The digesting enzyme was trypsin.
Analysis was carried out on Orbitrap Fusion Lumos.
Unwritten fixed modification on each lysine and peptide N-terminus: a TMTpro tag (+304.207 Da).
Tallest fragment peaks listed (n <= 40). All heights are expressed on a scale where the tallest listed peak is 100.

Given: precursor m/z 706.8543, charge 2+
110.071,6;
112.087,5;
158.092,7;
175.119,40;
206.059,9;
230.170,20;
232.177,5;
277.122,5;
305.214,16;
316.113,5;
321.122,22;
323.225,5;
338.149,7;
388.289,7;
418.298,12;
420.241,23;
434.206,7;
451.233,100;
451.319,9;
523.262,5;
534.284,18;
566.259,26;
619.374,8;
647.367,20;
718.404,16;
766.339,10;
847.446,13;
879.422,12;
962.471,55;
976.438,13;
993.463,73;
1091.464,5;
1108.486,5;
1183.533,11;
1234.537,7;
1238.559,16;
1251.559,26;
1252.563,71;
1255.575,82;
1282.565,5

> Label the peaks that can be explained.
{"y1": 175.119, "y2": 338.149, "y3": 451.233, "y4": 566.259, "y6": 766.339, "y7": 879.422, "y8": 993.463, "b1": 420.241, "b2": 534.284, "b3": 647.367, "b4": 718.404, "b5": 847.446, "b6": 962.471, "y1-NH3": 158.092, "y2-NH3": 321.122, "y3-NH3": 434.206, "y8-NH3": 976.438, "a3": 619.374, "internal-IM(+31.99)": 277.122, "internal-AED": 316.113, "R-NH3 immonium": 112.087, "intact tag": 305.214}

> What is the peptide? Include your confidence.
DNLAEDIM(+31.99)R
Posterior probability: 90%